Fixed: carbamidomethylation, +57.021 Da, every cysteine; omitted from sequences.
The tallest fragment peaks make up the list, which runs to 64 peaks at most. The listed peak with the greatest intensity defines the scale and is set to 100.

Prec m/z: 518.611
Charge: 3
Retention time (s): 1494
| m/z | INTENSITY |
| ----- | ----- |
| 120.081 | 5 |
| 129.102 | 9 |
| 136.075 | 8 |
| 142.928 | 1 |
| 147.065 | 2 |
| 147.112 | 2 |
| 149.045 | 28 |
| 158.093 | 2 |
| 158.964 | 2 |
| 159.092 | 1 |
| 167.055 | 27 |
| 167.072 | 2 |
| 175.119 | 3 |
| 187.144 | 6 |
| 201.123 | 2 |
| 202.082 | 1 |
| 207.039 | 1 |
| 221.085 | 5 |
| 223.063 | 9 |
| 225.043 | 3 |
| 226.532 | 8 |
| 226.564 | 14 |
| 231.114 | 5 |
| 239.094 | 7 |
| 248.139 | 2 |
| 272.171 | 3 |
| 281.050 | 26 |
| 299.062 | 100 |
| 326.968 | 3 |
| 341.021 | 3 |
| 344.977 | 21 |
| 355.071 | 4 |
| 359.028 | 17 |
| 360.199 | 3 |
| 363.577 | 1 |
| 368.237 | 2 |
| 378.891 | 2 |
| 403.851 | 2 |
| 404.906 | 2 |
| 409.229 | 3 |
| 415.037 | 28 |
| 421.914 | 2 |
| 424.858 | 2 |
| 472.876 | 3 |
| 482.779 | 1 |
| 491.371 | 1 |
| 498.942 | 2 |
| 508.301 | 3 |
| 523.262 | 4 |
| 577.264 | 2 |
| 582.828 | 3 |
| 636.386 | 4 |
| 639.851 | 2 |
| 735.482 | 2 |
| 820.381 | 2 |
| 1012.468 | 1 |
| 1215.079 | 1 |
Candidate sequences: {"QFNSLNDVKVHPR": "fairly high, 90%"}
Share of listed intensity explained: 8%
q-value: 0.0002
Peak labels:
- imm. F, 120.081
- y1-NH3, 158.093
- y1, 175.119
- a2, 248.139
- y2, 272.171
- y6++, 368.237
- y3, 409.229
- y8++, 482.779
- y4, 508.301
- y10++, 582.828
- y5, 636.386
- y11++, 639.851

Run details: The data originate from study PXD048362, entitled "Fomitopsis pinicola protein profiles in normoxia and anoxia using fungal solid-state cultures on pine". The biological source of the sample is Fomitopsis pinicola. Digested with trypsin. Measurements were performed with Orbitrap Exploris 480 as the instrument.